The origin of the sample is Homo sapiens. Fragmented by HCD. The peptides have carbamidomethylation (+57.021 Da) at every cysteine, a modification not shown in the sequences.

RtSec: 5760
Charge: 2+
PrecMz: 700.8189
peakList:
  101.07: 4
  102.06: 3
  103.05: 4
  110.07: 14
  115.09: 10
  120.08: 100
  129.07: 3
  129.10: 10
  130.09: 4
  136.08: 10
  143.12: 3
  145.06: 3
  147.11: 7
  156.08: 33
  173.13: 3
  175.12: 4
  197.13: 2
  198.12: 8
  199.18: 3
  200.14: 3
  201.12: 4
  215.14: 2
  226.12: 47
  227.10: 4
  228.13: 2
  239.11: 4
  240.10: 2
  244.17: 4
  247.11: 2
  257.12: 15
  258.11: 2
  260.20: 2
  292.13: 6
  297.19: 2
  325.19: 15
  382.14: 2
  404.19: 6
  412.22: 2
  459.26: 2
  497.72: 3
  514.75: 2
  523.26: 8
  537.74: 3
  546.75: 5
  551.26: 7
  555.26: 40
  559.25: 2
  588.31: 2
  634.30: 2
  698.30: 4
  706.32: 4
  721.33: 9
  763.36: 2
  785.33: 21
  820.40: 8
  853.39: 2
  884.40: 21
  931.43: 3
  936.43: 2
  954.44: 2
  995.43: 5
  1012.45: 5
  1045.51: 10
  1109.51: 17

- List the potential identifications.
  SGFPQVSM(ox)FFTH
How sure: 99%

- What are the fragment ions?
  m/z 101.07: Q immonium
m/z 110.07: H immonium
m/z 120.08: F immonium
m/z 145.06: b2
m/z 156.08: y1
m/z 198.12: PQ-CO internal
m/z 200.14: QV-CO internal
m/z 226.12: PQ internal
m/z 228.13: QV internal
m/z 239.11: y2-H2O
m/z 257.12: y2
m/z 292.13: b3
m/z 325.19: PQV internal
m/z 382.14: SM(ox)F internal
m/z 404.19: y3
m/z 412.22: PQVS internal
m/z 497.72: y8-H2O 2+
m/z 523.26: y9-CH4SO 2+
m/z 546.75: y9-NH3 2+
m/z 551.26: y4
m/z 555.26: y9 2+
m/z 559.25: PQVSM(ox) internal
m/z 634.30: y5-CH4SO
m/z 698.30: y5
m/z 706.32: PQVSM(ox)F internal
m/z 721.33: y6-CH4SO
m/z 785.33: y6
m/z 820.40: y7-CH4SO
m/z 884.40: y7
m/z 995.43: y8-NH3
m/z 1012.45: y8
m/z 1045.51: y9-CH4SO
m/z 1109.51: y9

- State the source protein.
  Histidine-rich glycoprotein (HRG, P04196), residues 510 to 521.